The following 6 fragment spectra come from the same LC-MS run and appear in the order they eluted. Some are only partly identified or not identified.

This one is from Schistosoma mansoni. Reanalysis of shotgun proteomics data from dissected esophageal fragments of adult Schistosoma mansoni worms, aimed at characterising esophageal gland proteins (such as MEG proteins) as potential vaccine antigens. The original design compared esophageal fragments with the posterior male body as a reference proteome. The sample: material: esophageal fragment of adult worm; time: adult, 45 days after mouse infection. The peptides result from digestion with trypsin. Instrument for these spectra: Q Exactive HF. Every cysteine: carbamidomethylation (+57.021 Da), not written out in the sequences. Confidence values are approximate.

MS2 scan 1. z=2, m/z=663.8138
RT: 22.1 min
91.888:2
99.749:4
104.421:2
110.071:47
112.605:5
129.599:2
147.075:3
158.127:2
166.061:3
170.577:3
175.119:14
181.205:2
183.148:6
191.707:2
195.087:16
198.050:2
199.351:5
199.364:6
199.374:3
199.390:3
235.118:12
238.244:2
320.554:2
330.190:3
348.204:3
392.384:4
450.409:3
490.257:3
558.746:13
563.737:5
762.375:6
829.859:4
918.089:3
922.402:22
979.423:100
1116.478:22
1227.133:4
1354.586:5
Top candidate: LPHGCGTNSVER - near certain
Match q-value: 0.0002 | Order taken from the database: L1-P2, G6-N8, S9-E11
Annotation: 979.423: y9, 110.071: imm. H, 1116.478: y10, 922.402: y8, 195.087: int HG, 175.119: y1, 558.746: y10++, 235.118: int PH, 762.375: y7, 183.148: a2, 348.204: b3, 490.257: y4, 330.190: b3-H2O

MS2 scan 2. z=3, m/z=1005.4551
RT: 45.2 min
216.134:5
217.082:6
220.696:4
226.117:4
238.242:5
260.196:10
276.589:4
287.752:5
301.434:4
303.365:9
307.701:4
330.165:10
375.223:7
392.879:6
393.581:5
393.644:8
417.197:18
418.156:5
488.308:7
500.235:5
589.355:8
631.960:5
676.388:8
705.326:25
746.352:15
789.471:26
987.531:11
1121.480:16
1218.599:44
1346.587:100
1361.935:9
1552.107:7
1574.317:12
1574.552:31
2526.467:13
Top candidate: DTNSTTVNLSGDFTSKPQSDVDSSGGNQR - toss-up
Annotation: 1346.587: y13, 705.326: y7, 1121.480: y11, 217.082: b2, 418.156: b4

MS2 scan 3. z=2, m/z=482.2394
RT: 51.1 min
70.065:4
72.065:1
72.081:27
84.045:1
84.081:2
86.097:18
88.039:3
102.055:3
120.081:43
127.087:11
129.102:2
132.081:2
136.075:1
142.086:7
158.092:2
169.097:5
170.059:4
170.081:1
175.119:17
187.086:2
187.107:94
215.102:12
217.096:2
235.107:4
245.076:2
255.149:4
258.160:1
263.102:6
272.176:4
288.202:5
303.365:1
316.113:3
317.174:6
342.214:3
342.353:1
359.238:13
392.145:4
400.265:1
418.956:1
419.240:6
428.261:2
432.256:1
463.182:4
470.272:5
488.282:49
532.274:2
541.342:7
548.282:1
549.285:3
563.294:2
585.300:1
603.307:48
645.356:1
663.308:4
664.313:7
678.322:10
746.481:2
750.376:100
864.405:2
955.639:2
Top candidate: VWDMSGLR - very likely
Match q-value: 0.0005 | Order taken from the database: S5-G6
Annotation: 72.081: imm. V, 86.097: imm. L/I, 175.119: y1, 678.322: y6, 288.202: y2, 88.039: imm. D, 158.092: y1-NH3, 563.294: y5, 864.405: y7, 258.160: a2, 432.256: y4
Apparently also in the isolation window: DVFDEAIR, 2+, precursor 482.74. Ions: 215.102: b2, 359.238: y3, 488.282: y4, 603.307: y5, 750.376: y6

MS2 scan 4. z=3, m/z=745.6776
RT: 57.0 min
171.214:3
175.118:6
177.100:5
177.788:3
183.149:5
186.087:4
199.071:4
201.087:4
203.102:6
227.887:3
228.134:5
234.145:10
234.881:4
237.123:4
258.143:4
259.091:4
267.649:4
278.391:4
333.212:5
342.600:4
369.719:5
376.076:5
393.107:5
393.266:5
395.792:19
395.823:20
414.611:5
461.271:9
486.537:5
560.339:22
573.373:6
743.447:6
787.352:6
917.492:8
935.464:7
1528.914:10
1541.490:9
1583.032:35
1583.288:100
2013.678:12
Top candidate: NAETEELEESGEEDIVQVSK - very likely
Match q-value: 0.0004 | Order taken from the database: N1-A2, E3-L7, E8-E12, E13-I15, S19-K20
Annotation: 560.339: y5, 234.145: y2, 461.271: y4, 917.492: y8, 787.352: b7, 333.212: y3, 186.087: b2

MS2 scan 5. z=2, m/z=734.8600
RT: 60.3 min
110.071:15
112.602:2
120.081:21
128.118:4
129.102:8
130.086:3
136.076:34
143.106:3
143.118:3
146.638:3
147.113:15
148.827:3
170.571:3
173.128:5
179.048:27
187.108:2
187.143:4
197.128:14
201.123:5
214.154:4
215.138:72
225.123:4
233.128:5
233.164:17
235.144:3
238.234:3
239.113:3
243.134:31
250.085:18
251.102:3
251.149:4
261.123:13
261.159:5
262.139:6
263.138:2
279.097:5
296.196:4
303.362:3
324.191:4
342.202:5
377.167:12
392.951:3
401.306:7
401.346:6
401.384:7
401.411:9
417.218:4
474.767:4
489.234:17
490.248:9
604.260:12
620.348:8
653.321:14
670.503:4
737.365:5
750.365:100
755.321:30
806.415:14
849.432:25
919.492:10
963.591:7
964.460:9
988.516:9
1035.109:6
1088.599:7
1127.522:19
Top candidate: EIVYDVPYIDDK - near certain
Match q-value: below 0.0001 | Order taken from the database: E1-I2, P7-Y8
Annotation: 750.365: y6, 215.138: a2, 136.076: imm. Y, 243.134: b2, 849.432: y7, 1127.522: y9, 489.234: int PYID, 147.113: y1, 197.128: int VP, 261.123: int PY, 377.167: y3, 604.260: int PYIDD, 490.248: y4, 964.460: y8, 129.102: y1-H2O, 262.139: y2, 233.128: int PY-CO, 342.202: b3, 279.097: int YD, 324.191: b3-H2O, 225.123: b2-H2O, 251.102: int YD-CO, 235.144: int VY-CO, 130.086: y1-NH3, 263.138: int VY

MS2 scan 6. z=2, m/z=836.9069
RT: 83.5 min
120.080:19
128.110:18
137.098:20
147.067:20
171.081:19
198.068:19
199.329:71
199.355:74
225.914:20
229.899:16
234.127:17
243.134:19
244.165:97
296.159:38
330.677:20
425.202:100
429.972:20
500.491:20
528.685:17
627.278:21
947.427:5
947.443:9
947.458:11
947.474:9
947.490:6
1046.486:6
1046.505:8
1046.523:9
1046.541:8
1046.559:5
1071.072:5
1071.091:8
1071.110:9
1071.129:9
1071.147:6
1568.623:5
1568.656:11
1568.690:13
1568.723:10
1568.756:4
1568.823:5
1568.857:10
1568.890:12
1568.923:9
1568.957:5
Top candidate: (-17.03)-QAIEMAVSALTTDDPK - very likely
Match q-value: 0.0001 | Order taken from the database: Q1-I3, M5-A6, S8-D14, P15-K16
Annotation: 425.202: b4, 244.165: y2, 296.159: b3, 627.278: b6, 947.474: y9, 1046.541: y10